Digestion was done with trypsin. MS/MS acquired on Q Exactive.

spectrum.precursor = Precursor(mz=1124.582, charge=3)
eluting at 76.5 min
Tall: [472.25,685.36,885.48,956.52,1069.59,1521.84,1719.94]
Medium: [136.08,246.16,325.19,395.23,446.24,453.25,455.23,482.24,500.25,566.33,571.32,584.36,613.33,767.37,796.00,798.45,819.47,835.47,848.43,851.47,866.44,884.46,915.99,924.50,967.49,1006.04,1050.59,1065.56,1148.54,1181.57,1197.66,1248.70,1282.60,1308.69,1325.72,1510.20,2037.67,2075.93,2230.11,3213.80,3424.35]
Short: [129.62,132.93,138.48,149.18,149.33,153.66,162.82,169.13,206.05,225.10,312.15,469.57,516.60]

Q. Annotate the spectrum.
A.
imm Y	136.08
y2+	246.16
internal PVQ	325.19
internal PTPV	395.23
internal PVQQ	453.25
y4-NH3+	455.23
y4+	472.25
b5-H2O+	482.24
b5+	500.25
internal PVQQL	566.33
y5+	571.32
b6+	613.33
y6+	685.36
b8-NH3+	767.37
y7+	798.45
y16-H2O++	851.47
b9-NH3+	866.44
y8+	885.48
y18-NH3++	915.99
y18++	924.50
y9+	956.52
b10-NH3+	967.49
y19++	1006.04
b11-H2O+	1065.56
y10+	1069.59
b12-NH3+	1181.57
y11+	1197.66
y12-NH3+	1308.69
y12+	1325.72
y14+	1521.84
y16+	1719.94

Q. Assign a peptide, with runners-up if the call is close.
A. ANSNLLNGVTVDYYGAPTPVQQLASINVPEAR (0.99)